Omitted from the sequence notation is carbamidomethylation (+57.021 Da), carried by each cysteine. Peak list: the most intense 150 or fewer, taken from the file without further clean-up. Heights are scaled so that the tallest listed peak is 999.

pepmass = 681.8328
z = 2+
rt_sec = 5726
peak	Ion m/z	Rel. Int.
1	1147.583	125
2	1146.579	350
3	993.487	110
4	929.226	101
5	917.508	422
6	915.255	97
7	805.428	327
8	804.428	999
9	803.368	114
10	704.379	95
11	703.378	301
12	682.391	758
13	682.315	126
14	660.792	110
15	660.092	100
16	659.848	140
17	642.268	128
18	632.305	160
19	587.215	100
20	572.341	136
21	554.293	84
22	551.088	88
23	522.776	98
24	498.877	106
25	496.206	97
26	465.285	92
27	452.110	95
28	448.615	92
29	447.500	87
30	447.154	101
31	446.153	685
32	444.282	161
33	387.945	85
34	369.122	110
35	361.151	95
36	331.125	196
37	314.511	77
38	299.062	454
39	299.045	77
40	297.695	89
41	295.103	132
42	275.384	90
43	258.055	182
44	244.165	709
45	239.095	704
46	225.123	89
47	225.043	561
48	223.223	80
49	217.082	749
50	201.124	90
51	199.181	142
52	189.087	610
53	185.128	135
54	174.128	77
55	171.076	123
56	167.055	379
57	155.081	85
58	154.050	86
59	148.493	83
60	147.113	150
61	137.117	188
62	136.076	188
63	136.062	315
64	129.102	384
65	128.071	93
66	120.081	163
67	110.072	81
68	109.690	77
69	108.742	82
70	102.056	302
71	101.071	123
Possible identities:
1. SENDITMQSLPK (confidence 0.99)
Mods: none
Molecular formula: C56H95N15O22S
Mass error: +1.0 ppm
Taxon: Homo sapiens
Peak identities: imm(Q) at 101.071; imm(E) at 102.056; y_1-H2O+ at 129.102; y_1+ at 147.113; a_2+ at 189.087; int. SL at 201.124; b_2+ at 217.082; y_2+ at 244.165; b_3+ at 331.125; int. TMQ at 361.151; y_4+ at 444.282; b_4+ at 446.153; b_4+ M+1 at 447.154; y_5+ at 572.341; b_6-H2O+ at 642.268; y_6+ at 703.378; y_6+ M+1 at 704.379; y_7+ at 804.428; y_7+ M+1 at 805.428; y_8+ at 917.508; y_10+ at 1146.579; y_10+ M+1 at 1147.583

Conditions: The origin of the sample is Homo sapiens. Conditions of this sample: material: cells; strain: 143B.TK- and its rho0 derivative (mixed); method: SILAC labelling, Q Exactive; silac mix: rho0 cells versus parental 143B.TK- cells; extract: TiO2 phosphopeptide enrichment. Precursor fragmentation: HCD.